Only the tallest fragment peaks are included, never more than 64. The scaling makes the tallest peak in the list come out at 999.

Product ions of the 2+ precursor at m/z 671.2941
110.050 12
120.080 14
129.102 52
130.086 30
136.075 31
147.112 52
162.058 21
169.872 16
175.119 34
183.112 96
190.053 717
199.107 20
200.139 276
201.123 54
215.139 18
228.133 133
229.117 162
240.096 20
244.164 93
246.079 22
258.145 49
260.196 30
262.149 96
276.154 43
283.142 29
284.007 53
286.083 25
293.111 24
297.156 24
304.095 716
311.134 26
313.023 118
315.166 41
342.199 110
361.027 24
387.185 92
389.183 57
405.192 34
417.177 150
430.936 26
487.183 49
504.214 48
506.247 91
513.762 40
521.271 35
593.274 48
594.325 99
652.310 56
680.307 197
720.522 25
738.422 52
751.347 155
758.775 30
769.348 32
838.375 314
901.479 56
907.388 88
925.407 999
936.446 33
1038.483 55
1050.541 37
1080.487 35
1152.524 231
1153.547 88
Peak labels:
m/z 147.11: y1
m/z 276.15: y2
m/z 405.19: y3
m/z 506.25: y4
m/z 593.27: y5
m/z 680.31: y6
m/z 751.35: y7
m/z 838.38: y8
m/z 925.41: y9
m/z 1038.48: y10
m/z 1152.52: y11
m/z 190.05: b1
m/z 304.10: b2
m/z 417.18: b3
m/z 504.21: b4
m/z 129.10: y1-H2O
m/z 130.09: y1-NH3
m/z 258.15: y2-H2O
m/z 387.19: y3-H2O
m/z 907.39: y9-H2O
m/z 240.10: b2-CH4SO
m/z 286.08: b2-H2O
m/z 487.18: b4-NH3
m/z 162.06: a1
m/z 389.18: a3
m/z 183.11: int. LS-H2O
m/z 200.14: int. NL-CO
m/z 201.12: int. LS
m/z 228.13: int. NL
m/z 297.16: int. NLS-H2O
m/z 315.17: int. NLS
Call: [+42.0106]-M[+15.9949]NLSSASSTEEK, 99%
Calculated mass: 1340.5766 Da; Bond coverage: 11 of 11; Source protein: Nucleoplasmin-2 (NPM2, Q86SE8); Species: Homo sapiens; Observed mass: 1340.574 Da; Residues whose order the peaks leave open: none

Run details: Source organism: Homo sapiens. Digestion was done with trypsin. Peptide fragmentation: HCD.